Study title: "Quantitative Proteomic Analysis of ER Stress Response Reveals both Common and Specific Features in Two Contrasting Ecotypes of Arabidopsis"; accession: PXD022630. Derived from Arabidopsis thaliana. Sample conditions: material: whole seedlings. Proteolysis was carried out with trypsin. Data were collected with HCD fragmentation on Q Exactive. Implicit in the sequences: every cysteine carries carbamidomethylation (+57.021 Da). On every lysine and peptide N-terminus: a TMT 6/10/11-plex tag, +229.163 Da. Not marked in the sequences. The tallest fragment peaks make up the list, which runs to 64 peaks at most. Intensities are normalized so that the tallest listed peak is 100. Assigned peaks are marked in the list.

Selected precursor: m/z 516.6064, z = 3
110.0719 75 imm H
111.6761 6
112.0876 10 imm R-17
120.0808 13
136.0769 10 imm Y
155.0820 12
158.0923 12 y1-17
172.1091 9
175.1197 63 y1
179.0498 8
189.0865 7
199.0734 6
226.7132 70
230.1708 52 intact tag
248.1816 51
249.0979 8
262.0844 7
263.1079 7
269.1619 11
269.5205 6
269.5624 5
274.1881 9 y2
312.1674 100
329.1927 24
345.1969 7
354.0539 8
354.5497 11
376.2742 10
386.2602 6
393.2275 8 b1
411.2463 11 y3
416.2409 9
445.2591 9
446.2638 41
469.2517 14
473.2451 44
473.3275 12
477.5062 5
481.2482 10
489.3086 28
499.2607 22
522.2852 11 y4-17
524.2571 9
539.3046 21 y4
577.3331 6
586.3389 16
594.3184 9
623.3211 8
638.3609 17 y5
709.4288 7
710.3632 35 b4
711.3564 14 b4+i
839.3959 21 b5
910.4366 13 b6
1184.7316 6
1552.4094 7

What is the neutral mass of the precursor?
The calculation (m/z − 1.00728) × 3 returns 1546.797 Da.

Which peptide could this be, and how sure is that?
YTTDEAVQHVR 0.90

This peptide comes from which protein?
L-galactono-1,4-lactone dehydrogenase, mitochondrial (GLDH, Q9SU56), residues 350 to 360.